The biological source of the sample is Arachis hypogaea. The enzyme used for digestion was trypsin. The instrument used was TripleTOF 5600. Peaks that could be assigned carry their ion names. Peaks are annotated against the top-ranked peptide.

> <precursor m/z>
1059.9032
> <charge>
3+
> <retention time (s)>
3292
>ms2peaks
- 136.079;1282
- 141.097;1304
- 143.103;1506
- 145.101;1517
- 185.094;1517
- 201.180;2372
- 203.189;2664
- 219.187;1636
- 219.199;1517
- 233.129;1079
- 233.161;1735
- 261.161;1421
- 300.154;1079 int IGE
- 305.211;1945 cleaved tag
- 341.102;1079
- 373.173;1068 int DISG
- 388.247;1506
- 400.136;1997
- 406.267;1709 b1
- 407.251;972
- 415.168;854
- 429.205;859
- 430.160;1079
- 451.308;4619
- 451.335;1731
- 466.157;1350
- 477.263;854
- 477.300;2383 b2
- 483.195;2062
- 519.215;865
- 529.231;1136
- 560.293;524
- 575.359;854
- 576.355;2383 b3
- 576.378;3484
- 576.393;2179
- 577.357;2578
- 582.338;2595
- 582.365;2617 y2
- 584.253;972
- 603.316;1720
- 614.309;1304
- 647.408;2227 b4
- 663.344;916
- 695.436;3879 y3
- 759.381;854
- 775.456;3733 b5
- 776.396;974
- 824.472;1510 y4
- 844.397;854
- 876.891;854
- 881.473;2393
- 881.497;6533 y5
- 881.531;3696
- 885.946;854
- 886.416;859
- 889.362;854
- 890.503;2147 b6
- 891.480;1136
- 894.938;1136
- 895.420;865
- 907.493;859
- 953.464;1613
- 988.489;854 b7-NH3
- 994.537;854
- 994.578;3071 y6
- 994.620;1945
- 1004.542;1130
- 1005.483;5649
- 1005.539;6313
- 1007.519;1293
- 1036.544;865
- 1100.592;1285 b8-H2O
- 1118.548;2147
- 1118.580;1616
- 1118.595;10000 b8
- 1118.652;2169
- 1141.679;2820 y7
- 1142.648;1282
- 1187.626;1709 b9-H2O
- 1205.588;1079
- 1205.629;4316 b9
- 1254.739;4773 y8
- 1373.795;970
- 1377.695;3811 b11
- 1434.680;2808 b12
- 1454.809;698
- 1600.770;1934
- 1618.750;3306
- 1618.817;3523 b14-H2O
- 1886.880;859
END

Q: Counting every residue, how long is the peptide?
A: Length: 25 residues.

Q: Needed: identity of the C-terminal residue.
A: Residue: lysine (K).

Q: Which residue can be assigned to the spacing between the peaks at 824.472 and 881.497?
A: It works out to 57.025, which fits glycine (G) (residue mass 57.021).

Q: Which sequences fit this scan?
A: (+304.21)-TAVAQDDISGDGTTSTVIFIGELMK(+304.21) (0.99)